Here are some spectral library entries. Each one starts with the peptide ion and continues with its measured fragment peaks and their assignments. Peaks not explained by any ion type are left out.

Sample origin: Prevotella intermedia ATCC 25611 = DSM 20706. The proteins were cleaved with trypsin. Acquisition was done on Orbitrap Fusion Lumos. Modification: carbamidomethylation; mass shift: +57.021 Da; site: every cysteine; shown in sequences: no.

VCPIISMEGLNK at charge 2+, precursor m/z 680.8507
129.102   5.3 (y1-H2O)
133.043   2.5 (C(cam) immonium)
147.113   2.4 (y1)
183.149   30.8 (internal PI-CO)
211.144   26.6 (internal PI)
232.111   20.8 (a2)
244.129   2.1 (y2-NH3)
260.106   44.2 (b2)
261.156   8.5 (y2)
324.228   9.1 (internal PII)
371.175   5.4 (internal CPI)
411.260   4.3 (internal PIIS)
431.261   13.7 (y4)
542.297   3.2 (y5-H2O)
551.302   19.8 (y10++)
560.304   8.3 (y5)
622.312   2.2 (y11-H2O++)
631.316   8.0 (y11++)
671.343   4.9 (internal PIISME)
691.344   8.7 (y6)
778.376   40.1 (y7)
891.459   55.5 (y8)
1004.543   12.3 (y9)
1083.585   3.7 (y10-H2O)
1084.574   3.7 (y10-NH3)
1101.595   100.0 (y10)
Confidence in the match: high

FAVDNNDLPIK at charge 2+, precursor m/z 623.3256
86.096   6.3 (L/I immonium)
120.080   88.0 (F immonium)
129.102   5.7 (y1-H2O)
130.086   4.8 (y1-NH3)
143.117   9.8 (internal AV-CO)
147.112   19.5 (y1)
171.112   4.6 (internal AV)
183.149   8.8 (internal LP-CO)
191.117   82.3 (a2)
211.144   10.5 (internal LP)
215.102   6.5 (internal VD)
219.113   98.9 (b2)
260.197   6.5 (y2)
318.181   5.4 (b3)
339.239   4.0 (y3-H2O)
344.120   5.5 (internal DNN)
357.249   93.6 (y3)
459.147   9.8 (internal DNND)
470.333   24.5 (y4)
514.274   3.9 (y9++)
585.360   8.4 (y5)
699.403   11.3 (y6)
813.445   32.8 (y7)
911.447   9.0 (y8-NH3)
928.471   100.0 (y8)
1010.516   4.3 (y9-NH3)
1027.540   73.5 (y9)
1098.576   24.7 (y10)
Confidence in the match: high

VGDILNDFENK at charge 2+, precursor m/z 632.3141
120.081   3.5 (F immonium)
129.102   16.7 (a2)
147.113   5.0 (y1)
157.097   18.2 (b2)
199.180   4.3 (internal IL-CO)
201.123   21.4 (internal DI-CO)
227.175   4.0 (internal IL)
229.118   7.8 (internal DI)
244.129   5.0 (a3)
261.156   25.1 (y2)
272.124   100.0 (b3)
286.140   15.5 (internal GDI)
343.161   5.4 (internal LND)
357.213   41.1 (a4)
372.188   7.9 (y3-H2O)
377.145   5.3 (internal NDF)
385.208   18.1 (b4)
390.198   11.7 (y3)
392.145   3.4 (internal DFE)
399.224   8.7 (internal GDIL)
506.188   6.3 (internal NDFE)
537.266   22.1 (y4)
652.293   19.3 (y5)
749.310   7.1 (y6-NH3)
766.336   76.8 (y6)
862.393   6.9 (y7-NH3)
879.420   98.8 (y7)
992.504   19.7 (y8)
1107.530   19.8 (y9)
1147.531   3.8 (y10-NH3)
1164.551   47.5 (y10)
Confidence in the match: high

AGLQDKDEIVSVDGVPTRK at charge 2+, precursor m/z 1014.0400
129.102   14.1 (y1-H2O)
242.150   30.7 (b3)
484.289   12.5 (y4-NH3)
485.235   26.3 (b5)
501.314   67.2 (y4)
529.309   59.4 (y10++)
613.331   14.6 (b6)
657.404   100.0 (y6)
728.358   20.0 (b7)
772.432   38.1 (y7)
857.396   14.7 (b8)
871.498   14.8 (y8)
884.963   23.8 (y16-NH3++)
893.467   14.1 (y16++)
958.529   66.1 (y9)
970.481   20.4 (b9)
1005.036   28.9 (parent-H2O++)
1005.535   49.0 (parent-NH3++)
1057.602   53.6 (y10)
1170.676   23.6 (y11)
1299.724   40.7 (y12)
1414.750   69.4 (y13)
1526.762   15.3 (b15)
1657.870   16.9 (y15)
1658.868   29.8 (y15 isotope)
Confidence in the match: high

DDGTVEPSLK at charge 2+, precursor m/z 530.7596
86.096   90.1 (L/I immonium)
129.103   69.5 (y1-H2O)
147.113   40.0 (y1)
203.067   42.6 (a2)
231.062   59.6 (b2)
444.285   100.0 (y4)
573.328   27.6 (y5)
672.396   65.9 (y6)
773.444   24.3 (y7)
830.469   76.8 (y8)
Confidence in the match: high

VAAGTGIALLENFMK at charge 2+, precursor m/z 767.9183
143.118   40.2 (a2)
147.112   11.6 (y1)
171.113   75.0 (b2)
242.150   20.8 (b3)
278.153   18.2 (y2)
287.135   8.6 (internal AGTG)
299.169   6.5 (b4)
372.224   16.0 (a5)
382.208   15.3 (b5-H2O)
400.218   9.8 (b5)
425.222   11.2 (y3)
429.247   10.7 (a6)
439.230   9.9 (b6-H2O)
457.238   6.6 (b6)
539.265   37.8 (y4)
668.308   36.8 (y5)
781.390   49.8 (y6)
894.477   36.6 (y7)
965.512   100.0 (y8)
1078.596   20.1 (y9)
1135.620   36.7 (y10)
1236.659   15.9 (y11)
1293.685   33.0 (y12)
1364.724   24.1 (y13)
Confidence in the match: high